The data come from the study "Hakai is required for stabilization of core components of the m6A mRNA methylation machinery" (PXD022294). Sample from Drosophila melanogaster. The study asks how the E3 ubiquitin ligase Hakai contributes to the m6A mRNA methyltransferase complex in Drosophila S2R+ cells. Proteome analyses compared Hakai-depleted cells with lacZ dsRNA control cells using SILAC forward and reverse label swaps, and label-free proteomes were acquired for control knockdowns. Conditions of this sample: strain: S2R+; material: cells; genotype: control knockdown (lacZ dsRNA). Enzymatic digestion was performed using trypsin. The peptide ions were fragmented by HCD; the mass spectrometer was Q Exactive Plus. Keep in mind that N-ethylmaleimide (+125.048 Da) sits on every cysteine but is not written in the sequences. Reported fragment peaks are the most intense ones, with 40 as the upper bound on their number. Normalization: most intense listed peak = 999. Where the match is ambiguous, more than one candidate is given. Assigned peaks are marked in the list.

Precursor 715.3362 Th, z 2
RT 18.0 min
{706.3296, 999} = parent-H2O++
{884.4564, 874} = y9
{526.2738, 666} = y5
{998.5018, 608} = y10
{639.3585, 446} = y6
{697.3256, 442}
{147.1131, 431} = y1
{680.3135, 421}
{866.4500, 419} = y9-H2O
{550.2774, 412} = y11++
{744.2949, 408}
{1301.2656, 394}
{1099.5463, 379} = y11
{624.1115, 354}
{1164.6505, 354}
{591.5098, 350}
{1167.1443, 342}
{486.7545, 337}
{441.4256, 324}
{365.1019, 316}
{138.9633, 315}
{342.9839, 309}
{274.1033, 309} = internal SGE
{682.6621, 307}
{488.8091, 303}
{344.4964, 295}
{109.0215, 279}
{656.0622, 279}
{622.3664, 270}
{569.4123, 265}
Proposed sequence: GSGETNGSTIANGHK (90%)
Chemical formula: C56H92N20O24
Calculated mass: 1428.6593 Da
Precursor error: -1.0 ppm
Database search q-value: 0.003
From protein: Organic cation transporter-like protein (Orct2, Q95R48)
Order not fixed by the main ion series: G1-E4, G7-T9, A11-H14